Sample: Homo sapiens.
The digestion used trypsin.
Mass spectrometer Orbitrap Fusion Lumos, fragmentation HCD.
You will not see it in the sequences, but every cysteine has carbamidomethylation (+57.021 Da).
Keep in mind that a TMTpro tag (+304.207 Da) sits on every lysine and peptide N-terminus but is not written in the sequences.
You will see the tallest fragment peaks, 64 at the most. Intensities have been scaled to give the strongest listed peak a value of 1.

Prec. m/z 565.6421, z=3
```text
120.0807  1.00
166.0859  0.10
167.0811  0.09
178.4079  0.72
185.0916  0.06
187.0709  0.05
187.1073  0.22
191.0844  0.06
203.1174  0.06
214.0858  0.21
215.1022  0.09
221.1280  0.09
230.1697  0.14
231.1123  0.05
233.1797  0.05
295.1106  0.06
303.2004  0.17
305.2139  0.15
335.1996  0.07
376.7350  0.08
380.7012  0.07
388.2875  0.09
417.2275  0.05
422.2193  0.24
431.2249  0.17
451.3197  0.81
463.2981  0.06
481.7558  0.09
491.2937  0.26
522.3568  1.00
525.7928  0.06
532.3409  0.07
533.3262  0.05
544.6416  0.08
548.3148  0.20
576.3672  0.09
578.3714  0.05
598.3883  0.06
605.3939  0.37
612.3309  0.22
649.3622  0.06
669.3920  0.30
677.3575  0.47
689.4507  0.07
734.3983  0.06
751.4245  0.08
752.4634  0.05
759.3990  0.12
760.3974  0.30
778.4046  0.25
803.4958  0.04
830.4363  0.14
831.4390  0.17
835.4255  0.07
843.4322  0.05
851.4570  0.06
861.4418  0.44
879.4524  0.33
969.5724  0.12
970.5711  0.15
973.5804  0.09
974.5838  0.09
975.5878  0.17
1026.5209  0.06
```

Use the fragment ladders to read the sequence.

The precursor's neutral mass is 1693.904 Da, given m/z 565.6421 and charge 3+.

With water plus a proton (19.018) as the starting point, the y ladder from the C-terminus reads:
y1 451.3197: +432.3019 = K(+304.21)
y2 522.3568: +71.0371 = A
y3 669.3920: +147.0352 = M(+15.99)
Intact peptide (MH+) less the final y ion: 1025.52 = a stretch that the mass alone does not identify

Starting from a proton (1.007), the b series reads from the N-terminus:
b1 491.2937: +490.2864 = W with the terminal +304.21
b2 548.3148: +57.0211 = G
b3 677.3575: +129.0427 = E
b4 778.4046: +101.0471 = T
b5 879.4524: +101.0478 = T
b6 1026.5209: +147.0685 = F
Going from the last b ion to the whole peptide (MH+ minus water): 650.38 = a stretch that the mass alone does not identify

The peptide matched here is WGETTFM(ox)AK; its mass is calculated as 1693.899 Da.

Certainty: 99%
Ions assigned:
mz,ion
451.3197,y1
522.3568,y2
669.3920,y3
335.1996,y3²⁺
491.2937,b1
548.3148,b2
677.3575,b3
778.4046,b4
879.4524,b5
1026.5209,b6
605.3939,y3-CH4SO
303.2004,y3-CH4SO²⁺
752.4634,y4-CH4SO
760.3974,b4-H2O
861.4418,b5-H2O
463.2981,a1
649.3622,a3
851.4570,a5
187.0709,GE internal
295.1106,FM(ox) internal
120.0807,immonium F
305.2139,cleaved tag